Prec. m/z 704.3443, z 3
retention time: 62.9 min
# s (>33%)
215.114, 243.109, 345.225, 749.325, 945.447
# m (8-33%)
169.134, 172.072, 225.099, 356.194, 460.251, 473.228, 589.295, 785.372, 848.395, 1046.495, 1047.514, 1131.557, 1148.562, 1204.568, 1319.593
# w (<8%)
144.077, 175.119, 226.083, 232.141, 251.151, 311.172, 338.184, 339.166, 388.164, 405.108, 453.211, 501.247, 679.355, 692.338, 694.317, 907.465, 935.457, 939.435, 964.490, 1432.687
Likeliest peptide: [Carbamidomethyl]-NALVSHLDGTTPVC[Carbamidomethyl]EDIGR
Estimated probability: 80%
Observed mass: 2110.011 Da
Assignments: 945.447 [y8] | 749.325 [y6] | 243.109 [b2] | 345.225 [y3] | 215.114 [a2] | 473.228 [y8++] | 848.395 [y7] | 1047.514 [b10-H2O] | 1319.593 [y12] | 1204.568 [y11] | 589.295 [y5] | 1046.495 [y9] | 356.194 [b3] | 172.072 [b1] | 460.251 [y4] | 225.099 [b2-H2O] | 785.372 [y14++] | 1148.562 [b11-H2O] | 144.077 [a1] | 339.166 [b3-NH3] | 1432.687 [y13] | 226.083 [b2-NH3] | 232.141 [y2] | 175.119 [y1] | 964.490 [b9] | 251.151 [int HL] | 453.211 [int SHLD] | 405.108 [int C[Carbamidomethyl]ED] | 679.355 [b6] | 338.184 [b3-H2O] | 907.465 [b8]

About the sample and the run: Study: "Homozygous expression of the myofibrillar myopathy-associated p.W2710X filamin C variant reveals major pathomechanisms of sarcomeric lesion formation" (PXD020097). The sample originates from Mus musculus. Digest: trypsin. Spectrometer: Q Exactive.